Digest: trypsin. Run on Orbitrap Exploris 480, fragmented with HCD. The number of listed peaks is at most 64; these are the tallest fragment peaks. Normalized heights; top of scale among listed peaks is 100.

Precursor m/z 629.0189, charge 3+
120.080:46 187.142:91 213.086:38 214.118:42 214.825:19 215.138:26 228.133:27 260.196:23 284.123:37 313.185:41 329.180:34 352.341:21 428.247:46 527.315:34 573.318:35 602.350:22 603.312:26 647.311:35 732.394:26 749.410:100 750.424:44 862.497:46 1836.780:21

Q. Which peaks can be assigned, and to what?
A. imm. F 120.080, a2 187.142, int. PD 213.086, int. NV 214.118, b2 215.138, int. LN 228.133, y2 260.196, int. PDA 284.123, int. NVV 313.185, b3 329.180, b4 428.247, b5 527.315, y10^2 573.318, y5 602.350, y6-NH3 732.394, y6 749.410, y7 862.497

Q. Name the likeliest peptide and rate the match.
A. TLNVVVNPDALFDVQIK
Match confidence: very high, 99%

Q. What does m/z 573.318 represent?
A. The peak at m/z 573.318 is the ion y10^2, which here means the last 10 residues (PDALFDVQIK), charge 2+.

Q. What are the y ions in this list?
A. y2, y5, y6, y7 and y10.

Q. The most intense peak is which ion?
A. m/z 749.410, ion y6, the last 6 residues (FDVQIK), charge 1+.